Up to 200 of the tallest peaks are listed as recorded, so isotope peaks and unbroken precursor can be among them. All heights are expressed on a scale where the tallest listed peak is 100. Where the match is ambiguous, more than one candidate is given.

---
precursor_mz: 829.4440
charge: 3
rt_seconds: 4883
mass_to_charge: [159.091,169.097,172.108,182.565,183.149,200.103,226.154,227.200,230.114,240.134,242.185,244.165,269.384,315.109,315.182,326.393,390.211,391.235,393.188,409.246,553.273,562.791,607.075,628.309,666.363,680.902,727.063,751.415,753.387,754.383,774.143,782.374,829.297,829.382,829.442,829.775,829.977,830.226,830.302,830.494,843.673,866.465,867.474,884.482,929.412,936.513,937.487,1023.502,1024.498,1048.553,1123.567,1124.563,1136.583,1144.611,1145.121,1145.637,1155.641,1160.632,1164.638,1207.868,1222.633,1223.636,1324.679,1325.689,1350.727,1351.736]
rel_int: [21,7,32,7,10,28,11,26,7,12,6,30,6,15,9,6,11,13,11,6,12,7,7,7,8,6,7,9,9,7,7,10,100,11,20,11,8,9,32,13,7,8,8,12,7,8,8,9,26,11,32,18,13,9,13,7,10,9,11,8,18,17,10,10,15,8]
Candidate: [Carbamidomethyl]-AAWKAQYFIKVVELFDEFPK, probability 0.30
Peak assignments:
1123.567  y9
172.108  a2
244.165  y2
200.103  b2
1024.498  y8
159.091  imm(W)
829.442  prec+++
1124.563  y9 isotope
1222.633  y10
1223.636  y10 isotope
1350.727  y11
1136.583  b9
391.235  y3
1048.553  b17++
829.775  prec+++ isotope
226.154  y2-H2O
782.374  y6
1023.502  b8
315.182  WK internal
1351.736  y11 isotope
242.185  IK internal

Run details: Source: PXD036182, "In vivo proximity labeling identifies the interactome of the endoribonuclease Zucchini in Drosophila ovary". The origin of the sample is Drosophila melanogaster. Recorded for this sample: material: ovary; extract: streptavidin-enriched biotinylated peptides. Digested with trypsin. The instrument was Orbitrap Eclipse, and the fragmentation method was HCD.